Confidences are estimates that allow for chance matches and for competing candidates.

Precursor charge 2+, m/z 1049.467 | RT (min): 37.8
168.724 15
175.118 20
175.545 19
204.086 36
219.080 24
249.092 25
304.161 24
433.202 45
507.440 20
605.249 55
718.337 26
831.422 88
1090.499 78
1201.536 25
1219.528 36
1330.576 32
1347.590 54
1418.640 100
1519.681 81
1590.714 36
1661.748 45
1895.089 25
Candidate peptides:
* TSTM(ox)AATAQEGSDLLGDEER (prob. 99%)
Modified residues: oxidation on M4; Calculated mass: 2096.9168 Da; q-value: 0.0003; Precursor neutral mass: 2096.919 Da; Stretches of unproven order: T1-M4, G11-D13, G16-D17
What each peak is: y13 (1418.64) | y7 (831.42) | y14 (1519.68) | y10 (1090.50) | y5 (605.25) | y12 (1347.59) | y3 (433.20) | y16 (1661.75) | y11 (1219.53) | y15 (1590.71) | y12-NH3 (1330.58) | y6 (718.34) | y11-H2O (1201.54) | internal M(ox)A (219.08) | y2 (304.16) | y1 (175.12)

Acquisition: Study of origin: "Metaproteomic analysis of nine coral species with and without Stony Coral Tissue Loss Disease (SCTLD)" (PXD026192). Sample details: organism: Dichocoenia stokesii; material: coral nubbin (tissue with skeleton). Peptides were produced with trypsin as the protease. Instrument = Orbitrap Fusion Lumos.